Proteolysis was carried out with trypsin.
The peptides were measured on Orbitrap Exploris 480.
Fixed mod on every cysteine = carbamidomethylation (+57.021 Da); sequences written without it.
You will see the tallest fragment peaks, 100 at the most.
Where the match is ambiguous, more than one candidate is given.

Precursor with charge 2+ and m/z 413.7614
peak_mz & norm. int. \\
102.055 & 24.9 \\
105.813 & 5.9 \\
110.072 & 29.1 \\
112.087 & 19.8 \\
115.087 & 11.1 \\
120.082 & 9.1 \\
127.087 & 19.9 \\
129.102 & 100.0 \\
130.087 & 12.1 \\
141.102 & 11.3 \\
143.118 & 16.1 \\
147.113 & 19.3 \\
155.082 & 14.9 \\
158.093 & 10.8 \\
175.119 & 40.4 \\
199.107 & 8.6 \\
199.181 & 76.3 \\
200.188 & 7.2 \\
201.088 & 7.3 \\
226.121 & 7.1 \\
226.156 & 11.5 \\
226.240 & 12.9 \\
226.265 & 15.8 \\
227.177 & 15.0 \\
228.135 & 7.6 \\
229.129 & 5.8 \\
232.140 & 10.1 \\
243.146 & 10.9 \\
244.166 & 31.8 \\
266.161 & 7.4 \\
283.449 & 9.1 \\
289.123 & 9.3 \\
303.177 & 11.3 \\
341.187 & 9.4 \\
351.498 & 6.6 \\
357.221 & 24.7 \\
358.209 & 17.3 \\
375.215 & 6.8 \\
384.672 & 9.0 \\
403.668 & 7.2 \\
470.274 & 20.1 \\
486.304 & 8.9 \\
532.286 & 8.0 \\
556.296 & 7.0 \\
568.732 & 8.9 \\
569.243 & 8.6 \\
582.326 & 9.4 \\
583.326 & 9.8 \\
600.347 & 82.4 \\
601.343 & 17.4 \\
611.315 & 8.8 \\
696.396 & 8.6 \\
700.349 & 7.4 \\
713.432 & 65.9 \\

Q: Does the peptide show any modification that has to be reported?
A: No modification to report.

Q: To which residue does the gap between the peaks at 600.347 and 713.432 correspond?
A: They sit 113.085 apart, and that matches leucine or isoleucine (L/I) (residue mass 113.084).

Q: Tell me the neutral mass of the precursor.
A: M = (m/z − 1.00728) × 2 = 825.508 Da.

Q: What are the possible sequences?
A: ILNKNPK
How sure: 99%

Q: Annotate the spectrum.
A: 129.102: y1-18; 130.087: y1-17; 147.113: y1; 199.181: a2; 226.156: b4-18^2; 227.177: b2; 228.135: LN internal; 243.146: NK internal; 244.166: y2; 341.187: y3-17; 357.221: y6^2; 358.209: y3; 470.274: LNKN internal; 486.304: y4; 583.326: y5-17; 600.347: y5; 713.432: y6

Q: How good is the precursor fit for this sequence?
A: From the calculated m/z, 413.7609, an error of +1.2 ppm follows.